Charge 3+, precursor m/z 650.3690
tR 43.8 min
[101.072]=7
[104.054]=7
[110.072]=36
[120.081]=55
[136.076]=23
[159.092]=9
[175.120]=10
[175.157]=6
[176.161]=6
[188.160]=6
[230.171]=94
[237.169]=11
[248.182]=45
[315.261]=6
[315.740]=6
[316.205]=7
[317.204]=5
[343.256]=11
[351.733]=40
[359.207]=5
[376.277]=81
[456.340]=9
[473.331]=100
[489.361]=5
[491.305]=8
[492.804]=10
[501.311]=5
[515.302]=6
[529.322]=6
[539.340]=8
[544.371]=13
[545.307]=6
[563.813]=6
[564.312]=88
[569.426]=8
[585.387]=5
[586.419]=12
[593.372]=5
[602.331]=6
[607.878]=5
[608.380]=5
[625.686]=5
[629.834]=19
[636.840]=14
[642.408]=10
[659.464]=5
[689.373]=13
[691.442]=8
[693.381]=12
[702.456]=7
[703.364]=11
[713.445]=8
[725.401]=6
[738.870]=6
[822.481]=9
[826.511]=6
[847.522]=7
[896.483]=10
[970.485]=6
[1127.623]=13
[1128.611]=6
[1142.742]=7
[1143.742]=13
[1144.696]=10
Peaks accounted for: 376.277 y_1 +K[TMT6plex]; 473.331 y_2 +P; 237.169 y_2++; 544.371 y_3 +A; 691.442 y_4 +F; 822.481 y_5 +M; 702.456 b_2 +[TMT6plex]-K[TMT6plex]D; 351.733 b_2++; 1127.623 b_5 +YFD; 564.312 b_5++; 629.834 b_6++ +M; 703.364 b_7++ +F; 847.522 b_3-H2O; 104.054 M immonium; 120.081 F immonium; 136.076 Y immonium; 230.171 tag ion
Sequence: [TMT6plex]-K[TMT6plex]DYFDMFAPK[TMT6plex]
How sure: 0.99
Modified residues: a TMT 6/10/11-plex tag on the N-terminus, a TMT 6/10/11-plex tag on K1 and a TMT 6/10/11-plex tag on K10
Molecular formula: C84[13C]12H144N15[15N]3O22S
Mass error: +5.9 ppm
Share of listed intensity explained: 58%
Bond coverage: 6 of 9
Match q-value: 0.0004
Protein match: Paxillin (PXN, P49023)
Protein positions: 466-475
Organism: Homo sapiens
Residues the ladder does not order: K1-D2, Y3-D5
Apparently also in the isolation window: [TMT6plex]-GELLALVK[TMT6plex]/2 at m/z 650.94, with 529.322 b_3; 642.408 b_4; 659.464 y_4; 713.445 b_5

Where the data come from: Taxonomy: Homo sapiens. Proteolysis: trypsin. Acquired on Q Exactive with HCD.